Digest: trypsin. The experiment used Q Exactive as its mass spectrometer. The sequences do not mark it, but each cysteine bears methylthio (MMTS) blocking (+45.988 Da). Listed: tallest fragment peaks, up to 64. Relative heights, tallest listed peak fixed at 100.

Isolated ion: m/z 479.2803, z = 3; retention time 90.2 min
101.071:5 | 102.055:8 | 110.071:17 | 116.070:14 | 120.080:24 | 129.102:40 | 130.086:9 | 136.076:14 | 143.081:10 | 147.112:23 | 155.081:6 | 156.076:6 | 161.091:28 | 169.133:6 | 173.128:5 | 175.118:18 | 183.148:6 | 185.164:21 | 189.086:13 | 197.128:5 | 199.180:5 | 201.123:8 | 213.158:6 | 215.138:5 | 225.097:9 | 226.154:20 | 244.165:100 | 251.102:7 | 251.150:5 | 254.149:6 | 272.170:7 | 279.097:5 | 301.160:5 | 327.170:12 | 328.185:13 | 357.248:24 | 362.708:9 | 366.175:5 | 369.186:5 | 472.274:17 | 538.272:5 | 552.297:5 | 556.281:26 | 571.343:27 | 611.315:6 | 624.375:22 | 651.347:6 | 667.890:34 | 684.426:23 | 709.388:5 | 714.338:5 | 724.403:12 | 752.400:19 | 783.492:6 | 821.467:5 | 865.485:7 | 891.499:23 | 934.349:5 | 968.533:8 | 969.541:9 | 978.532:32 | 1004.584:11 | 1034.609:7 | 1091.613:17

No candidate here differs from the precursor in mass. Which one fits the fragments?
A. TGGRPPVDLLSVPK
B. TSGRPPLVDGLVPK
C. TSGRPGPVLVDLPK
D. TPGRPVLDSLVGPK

Candidate C: TSGRPGPVLVDLPK.

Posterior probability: 99%
Interpreted peaks:
y_1-H2O	129.102
y_1-NH3	130.086
y_1	147.112
internal PG	155.081
a_2	161.091
internal PV-CO	169.133
internal VL-CO	185.164
b_2	189.086
internal PV	197.128
internal VL	213.158
y_2-H2O	226.154
y_2	244.165
internal GPV	254.149
internal SGR	301.160
b_7²⁺	327.170
internal LVD	328.185
y_3	357.248
y_4	472.274
b_6-H2O	538.272
b_6	556.281
y_5	571.343
y_12²⁺	624.375
y_13²⁺	667.890
y_6	684.426
a_8	724.403
b_8	752.400
y_7	783.492
b_9	865.485